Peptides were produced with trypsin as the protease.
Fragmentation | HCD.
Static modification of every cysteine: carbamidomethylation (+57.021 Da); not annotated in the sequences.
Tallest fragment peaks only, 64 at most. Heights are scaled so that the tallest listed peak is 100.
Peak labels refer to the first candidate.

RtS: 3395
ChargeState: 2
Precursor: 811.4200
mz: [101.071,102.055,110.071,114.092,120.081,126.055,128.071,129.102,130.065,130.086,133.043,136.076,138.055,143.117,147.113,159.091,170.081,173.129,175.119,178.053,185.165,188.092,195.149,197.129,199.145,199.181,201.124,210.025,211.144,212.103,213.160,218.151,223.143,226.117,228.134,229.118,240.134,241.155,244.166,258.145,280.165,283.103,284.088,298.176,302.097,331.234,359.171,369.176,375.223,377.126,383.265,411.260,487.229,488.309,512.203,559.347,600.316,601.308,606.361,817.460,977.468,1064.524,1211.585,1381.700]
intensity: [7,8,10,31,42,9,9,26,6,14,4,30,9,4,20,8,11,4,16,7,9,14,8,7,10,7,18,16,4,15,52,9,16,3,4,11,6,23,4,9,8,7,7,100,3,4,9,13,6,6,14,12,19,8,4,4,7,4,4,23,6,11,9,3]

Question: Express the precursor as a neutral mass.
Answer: The neutral mass is 1620.825 Da, from (m/z − 1.00728) × 2.

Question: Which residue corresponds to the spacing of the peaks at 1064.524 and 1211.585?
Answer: Peak-to-peak difference 147.061; matches phenylalanine (F), residue mass 147.068.

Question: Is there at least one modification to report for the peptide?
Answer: Yes, record acetylation on the N-terminus.

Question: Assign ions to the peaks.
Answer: 147.113 (y1); 218.151 (y2); 331.234 (y3); 606.361 (y5); 817.460 (y7); 1064.524 (y9); 1211.585 (y10); 1381.700 (y12); 241.155 (b2); 298.176 (b3); 411.260 (b4); 129.102 (y1-H2O); 130.086 (y1-NH3); 201.124 (y2-NH3); 223.143 (b2-H2O); 280.165 (b3-H2O); 114.092 (a1); 213.160 (a2); 383.265 (a4); 212.103 (internal PN); 359.171 (internal PNF); 487.229 (internal PNFQ); 600.316 (internal PNFQI); 101.071 (imm. Q); 120.081 (imm. F); 133.043 (imm. C(cam))

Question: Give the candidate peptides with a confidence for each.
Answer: [Acetyl]-VVGLFSCPNFQIAK (prob. 90%)

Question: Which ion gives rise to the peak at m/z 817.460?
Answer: It is y7 at m/z 817.460: the last 7 residues (PNFQIAK), charge 1+.

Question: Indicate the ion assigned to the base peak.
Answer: mz=298.176; ion=b3; description=the first 3 residues (VVG), charge 1+

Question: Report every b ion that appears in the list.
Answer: b2, b3 and b4.

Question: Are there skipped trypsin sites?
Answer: No missed sites.